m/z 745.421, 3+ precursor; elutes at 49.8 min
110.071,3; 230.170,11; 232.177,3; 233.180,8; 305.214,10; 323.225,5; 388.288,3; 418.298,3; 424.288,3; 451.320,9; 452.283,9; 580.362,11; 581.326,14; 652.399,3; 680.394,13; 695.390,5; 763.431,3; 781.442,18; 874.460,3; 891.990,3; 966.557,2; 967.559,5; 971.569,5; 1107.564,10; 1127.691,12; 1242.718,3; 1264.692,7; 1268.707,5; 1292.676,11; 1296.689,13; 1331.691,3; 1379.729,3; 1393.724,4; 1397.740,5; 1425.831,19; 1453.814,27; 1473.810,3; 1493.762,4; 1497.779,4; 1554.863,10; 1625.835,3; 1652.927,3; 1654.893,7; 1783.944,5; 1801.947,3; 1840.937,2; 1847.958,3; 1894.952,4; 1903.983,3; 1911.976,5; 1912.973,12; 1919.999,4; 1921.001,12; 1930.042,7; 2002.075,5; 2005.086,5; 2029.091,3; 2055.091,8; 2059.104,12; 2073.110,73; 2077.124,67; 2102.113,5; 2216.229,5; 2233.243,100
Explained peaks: 451.320 = y1+ +K[+304.2071]; 580.362 = y2+ +E; 695.390 = y3+ +D; 1127.691 = y4+ +K[+304.2071]; 1242.718 = y5+ +D; 1453.814 = y7+ +PN; 1554.863 = y8+ +T; 891.990 = y10++ +EV; 452.283 = b1+ +[+304.2071]-F; 581.326 = b2+ +E; 680.394 = b3+ +V; 781.442 = b4+ +T; 1107.564 = b7+ +PND; 1654.893 = b9+ +K[+304.2071]D; 1783.944 = b10+ +E; 763.431 = b4-H2O+; 424.288 = a1+; 652.399 = a3+; 874.460 = internal PNDK[+304.2071]D; 305.214 = whole tag
Assignment: [+304.2071]-FEVTPNDK[+304.2071]DEK[+304.2071]
Probability: 0.99
Mods: a TMTpro tag on the N-terminus, a TMTpro tag on K8 and a TMTpro tag on K11
Bonds covered: 9 of 10
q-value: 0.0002
Measured neutral mass: 2233.241 Da
Residues whose order the peaks leave open: P5-N6

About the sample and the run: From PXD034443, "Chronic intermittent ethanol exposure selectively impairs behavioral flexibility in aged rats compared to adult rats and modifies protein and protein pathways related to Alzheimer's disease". Organism(s): Rattus norvegicus. Experimental condition: material: hippocampus; time: aged (70 weeks old at start); tmt mix: ethanol gavage and water gavage rats; fraction: 1. enzyme=trypsin. Instrument = Q Exactive HF.